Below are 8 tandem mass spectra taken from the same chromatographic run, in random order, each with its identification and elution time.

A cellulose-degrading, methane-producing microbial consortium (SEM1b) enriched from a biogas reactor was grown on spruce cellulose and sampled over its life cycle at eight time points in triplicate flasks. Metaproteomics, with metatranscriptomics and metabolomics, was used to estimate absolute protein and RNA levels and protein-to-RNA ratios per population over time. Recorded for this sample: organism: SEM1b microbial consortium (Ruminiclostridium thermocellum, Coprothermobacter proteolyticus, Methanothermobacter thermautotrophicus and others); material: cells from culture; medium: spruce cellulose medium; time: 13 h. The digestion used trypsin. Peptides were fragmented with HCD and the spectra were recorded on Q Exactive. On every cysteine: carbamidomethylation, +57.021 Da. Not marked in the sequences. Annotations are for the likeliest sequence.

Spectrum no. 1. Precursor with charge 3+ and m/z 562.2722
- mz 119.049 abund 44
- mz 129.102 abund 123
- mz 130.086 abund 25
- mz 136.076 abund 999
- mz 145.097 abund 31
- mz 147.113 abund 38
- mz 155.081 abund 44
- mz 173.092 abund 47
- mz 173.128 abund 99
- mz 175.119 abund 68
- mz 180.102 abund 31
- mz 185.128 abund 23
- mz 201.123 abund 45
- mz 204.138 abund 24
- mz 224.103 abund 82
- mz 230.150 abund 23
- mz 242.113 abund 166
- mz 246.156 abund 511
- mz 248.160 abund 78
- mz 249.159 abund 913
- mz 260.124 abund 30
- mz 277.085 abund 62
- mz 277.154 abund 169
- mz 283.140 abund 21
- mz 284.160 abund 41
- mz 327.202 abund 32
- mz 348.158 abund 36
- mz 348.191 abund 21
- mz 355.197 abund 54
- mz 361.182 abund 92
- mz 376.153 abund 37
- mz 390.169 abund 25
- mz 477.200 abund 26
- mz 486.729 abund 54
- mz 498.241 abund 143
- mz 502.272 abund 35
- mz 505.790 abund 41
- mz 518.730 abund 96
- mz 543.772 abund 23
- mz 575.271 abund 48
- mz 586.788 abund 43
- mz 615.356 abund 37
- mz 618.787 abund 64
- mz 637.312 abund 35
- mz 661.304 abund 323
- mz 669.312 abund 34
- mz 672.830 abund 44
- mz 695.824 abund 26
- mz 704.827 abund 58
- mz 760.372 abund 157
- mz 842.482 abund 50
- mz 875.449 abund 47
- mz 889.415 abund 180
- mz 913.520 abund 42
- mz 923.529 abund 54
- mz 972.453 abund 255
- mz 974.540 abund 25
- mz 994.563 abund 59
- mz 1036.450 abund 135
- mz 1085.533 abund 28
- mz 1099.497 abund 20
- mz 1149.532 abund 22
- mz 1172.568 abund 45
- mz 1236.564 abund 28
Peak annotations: 175.119: y1; 246.156: y2; 361.182: y3; 498.241: y4; 661.304: y5; 760.372: y6; 889.415: y7; 1036.450: y8; 518.730: y8^2; 1149.532: y9; 575.271: y9^2; 1236.564: y10; 618.787: y10^2; 669.312: y11^2; 704.827: y12^2; 277.154: b2; 348.191: b3; 972.453: y8-CH4SO; 486.729: y8-CH4SO^2; 1085.533: y9-CH4SO; 1172.568: y10-CH4SO; 586.788: y10-CH4SO^2; 637.312: y11-CH4SO^2; 672.830: y12-CH4SO^2; 695.824: y12-H2O^2; 249.159: a2; 145.097: internal AT-CO; 155.081: internal AT-H2O; 173.092: internal AT; 173.128: internal SI-CO; 185.128: internal IA; 201.123: internal SI; 242.113: internal ATS-H2O; 260.124: internal ATS; 277.085: internal M(ox)E; 348.158: internal SIM(ox); 376.153: internal M(ox)EV; 390.169: internal IM(ox)E; 477.200: internal SIM(ox)E; 136.076: Y immonium
Assignment: YIATSIM(ox)EVYHDAR, 99%
Elution time: 20.1 minutes

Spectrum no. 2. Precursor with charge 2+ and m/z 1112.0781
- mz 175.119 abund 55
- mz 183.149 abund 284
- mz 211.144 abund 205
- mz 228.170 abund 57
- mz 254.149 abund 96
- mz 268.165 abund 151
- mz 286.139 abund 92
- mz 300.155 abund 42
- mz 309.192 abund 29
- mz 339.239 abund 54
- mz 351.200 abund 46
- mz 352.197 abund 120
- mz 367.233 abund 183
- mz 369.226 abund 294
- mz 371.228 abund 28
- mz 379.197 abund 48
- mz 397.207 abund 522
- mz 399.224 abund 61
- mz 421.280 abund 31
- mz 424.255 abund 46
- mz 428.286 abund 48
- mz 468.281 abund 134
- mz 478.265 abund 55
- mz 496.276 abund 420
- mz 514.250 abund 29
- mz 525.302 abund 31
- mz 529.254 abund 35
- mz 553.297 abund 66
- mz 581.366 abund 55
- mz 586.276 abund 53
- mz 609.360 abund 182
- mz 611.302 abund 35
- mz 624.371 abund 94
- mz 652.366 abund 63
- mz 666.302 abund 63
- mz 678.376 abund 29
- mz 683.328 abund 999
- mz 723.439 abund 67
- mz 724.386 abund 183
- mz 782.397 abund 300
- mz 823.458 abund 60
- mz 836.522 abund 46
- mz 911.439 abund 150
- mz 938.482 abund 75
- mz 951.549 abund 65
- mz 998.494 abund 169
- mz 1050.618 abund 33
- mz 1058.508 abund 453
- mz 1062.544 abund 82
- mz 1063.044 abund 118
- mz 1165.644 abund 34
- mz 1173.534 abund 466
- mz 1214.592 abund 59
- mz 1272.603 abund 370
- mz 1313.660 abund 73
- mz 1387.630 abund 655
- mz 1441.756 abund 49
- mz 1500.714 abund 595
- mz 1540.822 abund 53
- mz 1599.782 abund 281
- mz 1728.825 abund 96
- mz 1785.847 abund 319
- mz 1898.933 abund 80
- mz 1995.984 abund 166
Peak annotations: 175.119: y1; 369.226: y3; 529.254: y4; 586.276: y5; 683.328: y6; 782.397: y7; 911.439: y8; 1058.508: y9; 1173.534: y10; 1272.603: y11; 1387.630: y12; 1500.714: y13; 1599.782: y14; 1728.825: y15; 1785.847: y16; 1898.933: y17; 1995.984: y18; 998.494: y18^2; 1062.544: y19^2; 228.170: b2; 624.371: b6; 723.439: b7; 836.522: b8; 951.549: b9; 1050.618: b10; 1165.644: b11; 1441.756: b13; 1540.822: b14; 352.197: y3-NH3; 666.302: y6-NH3; 211.144: b2-NH3; 421.280: b4-NH3; 254.149: internal VPG; 268.165: internal PLG; 286.139: internal GEV; 300.155: internal LGE; 339.239: internal KPL; 397.207: internal PLGE; 399.224: internal LGEV; 496.276: internal PLGEV; 609.360: internal PLGEVI; 1063.044: y19^2 M+1
Assignment: VKPLGEVIDVDFEVPGCPPR, 99%
Elution time: 38.6 minutes

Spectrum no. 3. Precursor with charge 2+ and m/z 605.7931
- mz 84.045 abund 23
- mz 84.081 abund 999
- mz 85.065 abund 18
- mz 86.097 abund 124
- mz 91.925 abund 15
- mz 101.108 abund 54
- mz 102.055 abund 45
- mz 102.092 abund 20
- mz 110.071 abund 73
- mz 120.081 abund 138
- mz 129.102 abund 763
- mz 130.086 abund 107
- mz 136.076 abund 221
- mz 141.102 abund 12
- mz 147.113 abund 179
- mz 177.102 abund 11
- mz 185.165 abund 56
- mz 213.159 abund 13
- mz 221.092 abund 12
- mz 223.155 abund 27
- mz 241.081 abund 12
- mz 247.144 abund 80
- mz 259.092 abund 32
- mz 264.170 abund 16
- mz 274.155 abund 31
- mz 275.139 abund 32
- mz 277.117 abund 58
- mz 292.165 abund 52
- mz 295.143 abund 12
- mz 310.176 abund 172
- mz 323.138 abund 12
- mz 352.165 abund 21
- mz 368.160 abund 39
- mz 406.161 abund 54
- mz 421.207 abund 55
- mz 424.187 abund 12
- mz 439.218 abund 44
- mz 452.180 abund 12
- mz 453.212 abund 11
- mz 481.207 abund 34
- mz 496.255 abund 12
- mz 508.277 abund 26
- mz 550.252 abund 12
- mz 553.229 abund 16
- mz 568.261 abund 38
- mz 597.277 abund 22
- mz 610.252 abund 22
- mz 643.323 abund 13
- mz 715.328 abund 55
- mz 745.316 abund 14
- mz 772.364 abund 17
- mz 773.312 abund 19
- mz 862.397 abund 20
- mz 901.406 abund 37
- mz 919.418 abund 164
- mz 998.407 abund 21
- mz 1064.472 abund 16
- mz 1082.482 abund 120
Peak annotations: 147.113: y1; 310.176: y2; 439.218: y3; 568.261: y4; 715.328: y5; 862.397: y6; 919.418: y7; 1082.482: y8; 292.165: b2; 496.255: b4; 643.323: b5; 772.364: b6; 901.406: b7; 1064.472: b8; 129.102: y1-H2O; 130.086: y1-NH3; 421.207: y3-H2O; 550.252: y4-H2O; 274.155: b2-H2O; 275.139: b2-NH3; 101.108: a1; 264.170: a2; 597.277: precursor-NH3^2; 352.165: internal GFF; 368.160: internal YGF; 406.161: internal FEE; 424.187: internal FFE; 481.207: internal GFFE; 553.229: internal FFEE; 84.045: E-H2O immonium; 84.081: K-NH3 immonium; 102.055: E immonium; 120.081: F immonium; 136.076: Y immonium
Assignment: KYGFFEEYK, 99%
Elution time: 18.2 minutes

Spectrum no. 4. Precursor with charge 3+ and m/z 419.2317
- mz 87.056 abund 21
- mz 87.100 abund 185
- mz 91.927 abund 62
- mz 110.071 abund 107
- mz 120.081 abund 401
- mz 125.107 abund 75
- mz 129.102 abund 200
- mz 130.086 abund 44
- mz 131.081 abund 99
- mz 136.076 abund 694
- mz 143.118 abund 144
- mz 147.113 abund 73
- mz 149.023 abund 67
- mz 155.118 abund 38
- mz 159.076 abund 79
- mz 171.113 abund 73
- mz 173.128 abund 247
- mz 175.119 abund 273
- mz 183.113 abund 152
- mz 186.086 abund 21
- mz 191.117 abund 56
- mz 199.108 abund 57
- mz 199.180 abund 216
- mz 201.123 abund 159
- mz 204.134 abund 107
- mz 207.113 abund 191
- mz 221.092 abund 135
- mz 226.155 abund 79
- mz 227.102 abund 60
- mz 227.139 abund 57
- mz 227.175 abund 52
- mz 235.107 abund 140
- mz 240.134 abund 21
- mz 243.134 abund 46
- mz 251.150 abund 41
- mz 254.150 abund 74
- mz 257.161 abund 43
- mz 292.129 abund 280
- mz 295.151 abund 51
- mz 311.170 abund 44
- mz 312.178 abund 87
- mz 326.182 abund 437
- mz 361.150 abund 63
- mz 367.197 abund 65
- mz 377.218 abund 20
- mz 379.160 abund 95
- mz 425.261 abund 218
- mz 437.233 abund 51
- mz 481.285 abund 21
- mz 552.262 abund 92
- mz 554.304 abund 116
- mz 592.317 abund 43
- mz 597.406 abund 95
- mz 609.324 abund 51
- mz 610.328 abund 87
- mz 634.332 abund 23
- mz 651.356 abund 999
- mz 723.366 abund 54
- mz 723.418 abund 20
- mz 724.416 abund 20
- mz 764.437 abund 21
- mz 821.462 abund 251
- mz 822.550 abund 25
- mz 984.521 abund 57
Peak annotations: 175.119: y1; 312.178: y2; 425.261: y3; 554.304: y4; 651.356: y5; 326.182: y5^2; 764.437: y6; 821.462: y7; 984.521: y8; 201.123: b2; 295.151: y2-NH3; 634.332: y5-NH3; 183.113: b2-H2O; 254.150: b3-H2O; 173.128: a2; 131.081: internal SA-CO; 143.118: internal GL-CO; 159.076: internal SA; 171.113: internal GL; 199.108: internal PE-CO; 207.113: internal AY-CO; 221.092: internal YG; 227.102: internal PE; 235.107: internal AY; 243.134: internal EL; 251.150: internal LH; 292.129: internal AYG; 379.160: internal SAYG; 110.071: H immonium; 136.076: Y immonium
Assignment: LSAYGLPELHR, 99%
Elution time: 20.7 minutes

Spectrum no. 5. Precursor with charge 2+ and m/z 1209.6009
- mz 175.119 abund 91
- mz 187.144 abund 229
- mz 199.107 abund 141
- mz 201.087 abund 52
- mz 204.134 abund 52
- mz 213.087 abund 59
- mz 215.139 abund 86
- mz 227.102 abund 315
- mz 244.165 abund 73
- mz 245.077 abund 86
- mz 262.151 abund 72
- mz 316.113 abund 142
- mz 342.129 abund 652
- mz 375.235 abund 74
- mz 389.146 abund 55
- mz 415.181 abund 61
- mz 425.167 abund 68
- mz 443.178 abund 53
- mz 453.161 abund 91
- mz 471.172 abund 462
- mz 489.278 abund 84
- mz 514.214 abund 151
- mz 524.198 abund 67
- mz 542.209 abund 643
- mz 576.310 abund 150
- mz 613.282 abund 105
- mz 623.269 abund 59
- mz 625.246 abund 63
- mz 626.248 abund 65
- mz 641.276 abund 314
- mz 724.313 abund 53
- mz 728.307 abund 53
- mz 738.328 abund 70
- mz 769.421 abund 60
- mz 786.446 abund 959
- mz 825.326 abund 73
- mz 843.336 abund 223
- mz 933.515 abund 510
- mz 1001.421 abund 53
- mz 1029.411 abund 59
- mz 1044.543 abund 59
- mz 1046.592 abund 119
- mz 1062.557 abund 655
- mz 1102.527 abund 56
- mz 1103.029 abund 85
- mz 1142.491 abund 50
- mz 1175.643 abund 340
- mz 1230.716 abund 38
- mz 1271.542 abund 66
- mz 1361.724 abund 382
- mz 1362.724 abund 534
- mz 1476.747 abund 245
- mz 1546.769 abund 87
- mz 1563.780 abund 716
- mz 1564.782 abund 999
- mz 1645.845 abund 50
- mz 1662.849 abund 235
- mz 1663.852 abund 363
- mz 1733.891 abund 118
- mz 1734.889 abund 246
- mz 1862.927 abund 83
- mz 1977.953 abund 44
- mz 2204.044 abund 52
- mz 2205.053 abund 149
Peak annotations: 175.119: y1; 262.151: y2; 375.235: y3; 489.278: y4; 576.310: y5; 786.446: y7; 933.515: y8; 1062.557: y9; 1175.643: y10; 1361.724: y11; 1476.747: y12; 1563.780: y13; 1662.849: y14; 1733.891: y15; 1862.927: y16; 1977.953: y17; 2204.044: y19; 1102.527: y19^2; 215.139: b2; 769.421: y7-NH3; 1044.543: y9-H2O; 738.328: b7-H2O; 187.144: a2; 199.107: internal PE-CO; 201.087: internal EA; 227.102: internal PE; 245.077: internal ED; 316.113: internal DEA; 342.129: internal PED; 389.146: internal SDW; 415.181: internal DEAV; 471.172: internal PEDE; 542.209: internal PEDEA; 641.276: internal PEDEAV; 1103.029: y19^2 M+1; 1362.724: y11 M+1; 1564.782: y13 M+1; 1663.852: y14 M+1
Assignment: TIPEDEAVSDWIEFPLSNLSR, 99%
Elution time: 62.1 minutes

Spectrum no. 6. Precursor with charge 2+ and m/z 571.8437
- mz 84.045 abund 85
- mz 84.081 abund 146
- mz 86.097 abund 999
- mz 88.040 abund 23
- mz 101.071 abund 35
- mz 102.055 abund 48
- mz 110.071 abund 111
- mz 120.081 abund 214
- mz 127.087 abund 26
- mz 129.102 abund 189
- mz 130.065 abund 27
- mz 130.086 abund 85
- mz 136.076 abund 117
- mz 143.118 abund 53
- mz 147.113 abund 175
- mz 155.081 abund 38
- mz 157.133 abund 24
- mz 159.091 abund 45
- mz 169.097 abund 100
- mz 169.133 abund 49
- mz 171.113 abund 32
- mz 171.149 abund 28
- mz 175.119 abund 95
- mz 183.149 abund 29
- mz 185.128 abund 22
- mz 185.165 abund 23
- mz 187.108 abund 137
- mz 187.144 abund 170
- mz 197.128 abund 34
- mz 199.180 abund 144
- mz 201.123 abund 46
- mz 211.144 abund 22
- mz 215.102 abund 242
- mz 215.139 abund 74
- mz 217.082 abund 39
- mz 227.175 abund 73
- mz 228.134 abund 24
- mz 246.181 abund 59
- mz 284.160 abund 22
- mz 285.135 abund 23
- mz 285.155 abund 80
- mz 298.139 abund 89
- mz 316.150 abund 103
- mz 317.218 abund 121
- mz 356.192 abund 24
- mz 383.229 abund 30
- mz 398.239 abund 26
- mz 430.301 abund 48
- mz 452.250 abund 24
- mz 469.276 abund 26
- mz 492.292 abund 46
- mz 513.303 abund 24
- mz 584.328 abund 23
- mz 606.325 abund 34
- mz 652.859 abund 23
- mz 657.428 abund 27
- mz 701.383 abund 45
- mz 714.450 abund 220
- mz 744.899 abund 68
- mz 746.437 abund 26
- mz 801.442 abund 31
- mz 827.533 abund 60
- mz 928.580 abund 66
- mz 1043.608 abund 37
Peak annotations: 147.113: y1; 246.181: y2; 317.218: y3; 430.301: y4; 657.428: y6; 714.450: y7; 827.533: y8; 928.580: y9; 1043.608: y10; 215.102: b2; 316.150: b3; 129.102: y1-H2O; 130.086: y1-NH3; 513.303: y10-H2O^2; 298.139: b3-H2O; 187.108: a2; 143.118: internal LG-CO; 157.133: internal IA-CO; 171.113: internal LG; 185.128: internal IA; 187.144: internal TL-CO; 197.128: internal TL-H2O; 199.180: internal LI-CO; 215.139: internal TL; 217.082: internal DT; 227.175: internal LI; 228.134: internal NL; 285.155: internal LGN; 398.239: internal LGNL; 84.081: K-NH3 immonium; 86.097: L/I immonium; 88.040: D immonium
Assignment: VDTLGNLIAVK, 99%
Elution time: 30.7 minutes

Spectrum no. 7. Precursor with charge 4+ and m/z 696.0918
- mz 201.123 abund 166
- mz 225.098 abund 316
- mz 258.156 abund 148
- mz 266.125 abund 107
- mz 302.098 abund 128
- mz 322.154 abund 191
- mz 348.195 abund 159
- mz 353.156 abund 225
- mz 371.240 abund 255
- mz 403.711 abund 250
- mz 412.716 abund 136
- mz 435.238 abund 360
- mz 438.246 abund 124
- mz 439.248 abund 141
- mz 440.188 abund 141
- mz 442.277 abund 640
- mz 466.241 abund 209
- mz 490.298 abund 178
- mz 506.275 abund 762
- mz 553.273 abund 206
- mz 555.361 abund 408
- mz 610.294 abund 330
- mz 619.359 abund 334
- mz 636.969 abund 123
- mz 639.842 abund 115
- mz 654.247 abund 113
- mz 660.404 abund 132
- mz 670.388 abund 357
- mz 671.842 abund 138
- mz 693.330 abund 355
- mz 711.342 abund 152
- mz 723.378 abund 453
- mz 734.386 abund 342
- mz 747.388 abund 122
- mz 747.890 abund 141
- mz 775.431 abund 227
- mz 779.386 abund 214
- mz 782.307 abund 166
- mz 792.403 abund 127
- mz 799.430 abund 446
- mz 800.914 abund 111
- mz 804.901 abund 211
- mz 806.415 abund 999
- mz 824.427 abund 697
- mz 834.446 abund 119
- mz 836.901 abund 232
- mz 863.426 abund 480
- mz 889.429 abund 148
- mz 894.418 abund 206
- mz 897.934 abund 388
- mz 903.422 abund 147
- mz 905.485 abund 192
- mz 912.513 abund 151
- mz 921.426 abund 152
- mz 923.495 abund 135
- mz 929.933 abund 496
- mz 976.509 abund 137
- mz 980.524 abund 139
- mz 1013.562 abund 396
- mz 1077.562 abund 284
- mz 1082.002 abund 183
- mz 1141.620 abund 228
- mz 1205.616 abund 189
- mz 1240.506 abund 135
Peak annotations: 322.154: y2; 435.238: y3; 506.275: y4; 619.359: y5; 734.386: y6; 863.426: y7; 976.509: y8; 1077.562: y9; 1205.616: y10; 671.842: y11^2; 779.386: y14^2; 836.901: y15^2; 929.933: y17^2; 466.241: b5; 553.273: b6; 610.294: b7; 723.378: b8; 824.427: b9; 412.716: b9^2; 923.495: b10; 980.524: b11; 903.422: b19^2; 1082.002: b22^2; 258.156: y2-CH4SO; 371.240: y3-CH4SO; 442.277: y4-CH4SO; 555.361: y5-CH4SO; 670.388: y6-CH4SO; 799.430: y7-CH4SO; 912.513: y8-CH4SO; 1013.562: y9-CH4SO; 1141.620: y10-CH4SO; 639.842: y11-CH4SO^2; 747.388: y14-CH4SO^2; 804.901: y15-CH4SO^2; 897.934: y17-CH4SO^2; 921.426: y17-NH3^2; 806.415: b9-H2O; 403.711: b9-H2O^2; 905.485: b10-H2O; 711.342: b16-H2O^2; 894.418: b19-H2O^2; 438.246: a5; 201.123: internal TV; 225.098: internal SH; 266.125: internal HQ; 302.098: internal GED; 353.156: internal SHQ; 747.890: y14-CH4SO^2 M+1
Assignment: IGASHSGLTVGEDGASHQTIEDIAIM(ox)R, 99%
Elution time: 20.9 minutes

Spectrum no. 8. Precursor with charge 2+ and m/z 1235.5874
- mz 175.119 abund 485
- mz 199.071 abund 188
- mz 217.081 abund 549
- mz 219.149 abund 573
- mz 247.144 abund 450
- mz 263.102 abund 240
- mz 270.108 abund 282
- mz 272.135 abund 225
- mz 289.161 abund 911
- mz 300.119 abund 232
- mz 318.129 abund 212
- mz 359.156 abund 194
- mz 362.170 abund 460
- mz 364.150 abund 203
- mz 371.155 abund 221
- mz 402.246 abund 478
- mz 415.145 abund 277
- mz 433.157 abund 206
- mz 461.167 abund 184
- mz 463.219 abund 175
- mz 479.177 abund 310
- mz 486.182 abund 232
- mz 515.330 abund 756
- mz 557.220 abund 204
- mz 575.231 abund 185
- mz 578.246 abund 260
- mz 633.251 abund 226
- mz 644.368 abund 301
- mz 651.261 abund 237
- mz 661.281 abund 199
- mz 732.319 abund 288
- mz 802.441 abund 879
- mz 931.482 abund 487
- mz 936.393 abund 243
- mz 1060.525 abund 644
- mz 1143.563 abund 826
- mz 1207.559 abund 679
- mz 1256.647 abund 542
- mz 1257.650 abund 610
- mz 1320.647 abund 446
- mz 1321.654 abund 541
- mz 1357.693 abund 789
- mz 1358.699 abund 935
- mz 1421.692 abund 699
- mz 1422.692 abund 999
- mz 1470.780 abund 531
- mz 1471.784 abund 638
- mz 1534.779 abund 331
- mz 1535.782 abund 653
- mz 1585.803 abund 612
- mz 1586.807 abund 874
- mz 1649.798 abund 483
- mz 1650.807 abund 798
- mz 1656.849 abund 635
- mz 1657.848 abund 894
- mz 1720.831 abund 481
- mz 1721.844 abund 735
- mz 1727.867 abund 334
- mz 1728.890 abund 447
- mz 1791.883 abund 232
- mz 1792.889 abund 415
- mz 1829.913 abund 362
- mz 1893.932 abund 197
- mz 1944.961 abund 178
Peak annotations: 175.119: y1; 289.161: y2; 402.246: y3; 515.330: y4; 644.368: y5; 802.441: y7; 931.482: y8; 1060.525: y9; 1207.559: y10; 1320.647: y11; 1421.692: y12; 1534.779: y13; 1649.798: y14; 1720.831: y15; 1791.883: y16; 247.144: b2; 362.170: b3; 463.219: b4; 578.246: b5; 936.393: b9; 272.135: y2-NH3; 1143.563: y10-CH4SO; 1256.647: y11-CH4SO; 1357.693: y12-CH4SO; 1470.780: y13-CH4SO; 1585.803: y14-CH4SO; 1656.849: y15-CH4SO; 661.281: b6-H2O; 732.319: b7-H2O; 219.149: a2; 300.119: internal TDT-H2O; 318.129: internal TDT; 359.156: internal DTAA; 364.150: internal FDT; 433.157: internal DTDT; 479.177: internal FDTD; 1257.650: y11-CH4SO M+1; 1321.654: y11 M+1; 1358.699: y12-CH4SO M+1; 1422.692: y12 M+1; 1471.784: y13-CH4SO M+1; 1586.807: y14-CH4SO M+1; 1650.807: y14 M+1; 1657.848: y15-CH4SO M+1; 1721.844: y15 M+1; 1792.889: y16 M+1
Assignment: VFDTDTAADLTIM(ox)EEGTELINR, 99%
Elution time: 44.4 minutes